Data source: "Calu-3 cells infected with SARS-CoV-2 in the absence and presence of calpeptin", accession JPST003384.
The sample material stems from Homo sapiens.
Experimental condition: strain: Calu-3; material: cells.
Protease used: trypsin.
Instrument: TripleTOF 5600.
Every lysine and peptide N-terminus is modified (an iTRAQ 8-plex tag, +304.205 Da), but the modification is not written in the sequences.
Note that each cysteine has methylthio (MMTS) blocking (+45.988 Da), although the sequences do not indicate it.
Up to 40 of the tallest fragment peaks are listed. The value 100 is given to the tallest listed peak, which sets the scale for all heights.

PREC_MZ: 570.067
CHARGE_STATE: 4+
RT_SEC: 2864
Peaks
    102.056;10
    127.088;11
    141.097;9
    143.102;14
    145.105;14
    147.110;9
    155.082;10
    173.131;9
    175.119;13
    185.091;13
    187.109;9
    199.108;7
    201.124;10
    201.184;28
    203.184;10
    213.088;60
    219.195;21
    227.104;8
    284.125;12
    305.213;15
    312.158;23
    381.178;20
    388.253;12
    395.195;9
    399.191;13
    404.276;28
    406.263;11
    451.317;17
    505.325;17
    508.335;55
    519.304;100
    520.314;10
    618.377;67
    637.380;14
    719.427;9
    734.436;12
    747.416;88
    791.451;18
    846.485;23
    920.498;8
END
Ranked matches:
  VDVEVPDVSLEGPEGK 0.99
Modified residues: only the fixed ones
Molecular formula: C86[13C]14H165N23[15N]2O34
Matched intensity: 67%
Cleavages seen: 11 of 15
Protein: Neuroblast differentiation-associated protein AHNAK (AHNAK, Q09666)
Taxon: Homo sapiens
Order not shown by the fragments: P6-L10
Fragment assignments: 127.088 [internal-GP-CO] | 155.082 [internal-GP] | 185.091 [internal-PD-CO] | 187.109 [internal-VS] | 201.124 [internal-SL] | 213.088 [internal-PD] | 284.125 [internal-EGP] | 305.213 [whole tag] | 404.276 [b_1] | 451.317 [y_1] | 508.335 [y_2] | 519.304 [b_2] | 618.377 [b_3] | 637.380 [y_3] | 734.436 [y_4] | 747.416 [b_4] | 791.451 [y_5] | 846.485 [b_5] | 920.498 [y_6]